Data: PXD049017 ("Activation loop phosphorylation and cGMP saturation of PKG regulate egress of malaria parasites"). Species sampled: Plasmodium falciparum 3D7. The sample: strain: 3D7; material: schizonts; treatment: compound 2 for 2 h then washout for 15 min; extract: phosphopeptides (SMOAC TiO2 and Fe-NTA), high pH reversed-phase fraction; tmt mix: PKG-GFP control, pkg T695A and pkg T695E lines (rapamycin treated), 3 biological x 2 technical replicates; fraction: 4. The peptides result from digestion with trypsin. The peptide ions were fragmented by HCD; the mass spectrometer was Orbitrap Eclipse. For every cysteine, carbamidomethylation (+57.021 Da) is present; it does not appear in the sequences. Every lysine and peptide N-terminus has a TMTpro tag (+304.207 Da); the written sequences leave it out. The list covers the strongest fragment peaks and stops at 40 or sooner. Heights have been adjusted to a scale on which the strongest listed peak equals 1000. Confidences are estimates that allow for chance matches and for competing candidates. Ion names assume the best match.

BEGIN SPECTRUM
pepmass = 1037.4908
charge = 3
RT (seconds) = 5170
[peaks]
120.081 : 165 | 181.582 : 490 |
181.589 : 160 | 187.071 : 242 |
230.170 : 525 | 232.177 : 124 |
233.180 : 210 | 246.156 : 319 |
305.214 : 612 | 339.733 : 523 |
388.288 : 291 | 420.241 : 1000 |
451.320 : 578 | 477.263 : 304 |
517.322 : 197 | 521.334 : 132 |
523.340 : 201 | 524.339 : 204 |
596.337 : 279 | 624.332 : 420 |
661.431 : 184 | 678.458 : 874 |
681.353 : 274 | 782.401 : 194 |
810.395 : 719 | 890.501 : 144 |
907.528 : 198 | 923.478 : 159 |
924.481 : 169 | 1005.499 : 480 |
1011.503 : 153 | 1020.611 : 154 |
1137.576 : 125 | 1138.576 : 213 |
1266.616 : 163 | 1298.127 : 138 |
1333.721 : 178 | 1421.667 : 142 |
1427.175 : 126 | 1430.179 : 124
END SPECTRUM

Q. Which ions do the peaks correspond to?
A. 451.320 = y1 | 678.458 = y3 | 339.733 = y3²⁺ | 907.528 = y5 | 1020.611 = y6 | 420.241 = b1 | 477.263 = b2 | 624.332 = b3 | 681.353 = b4 | 810.395 = b5 | 923.478 = b6 | 1137.576 = b8 | 1266.616 = b9 | 661.431 = y3-NH3 | 890.501 = y5-NH3 | 596.337 = a3 | 782.401 = a5 | 187.071 = int GE | 120.081 = Imm-F | 305.214 = cleaved tag | 924.481 = b6 iso1

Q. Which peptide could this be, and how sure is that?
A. DGFGELDVEGENNS[+79.9663]NEINDARK [99%]

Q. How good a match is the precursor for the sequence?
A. theoretical_mz=1037.4902; error=+0.6 ppm.

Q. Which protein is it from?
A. Uncharacterized protein (PF3D7_1201900, Q8I626), residues 84 to 105.

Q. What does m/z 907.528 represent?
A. Identity of m/z 907.528: y5 - the last 5 residues (NDARK), charge 1+.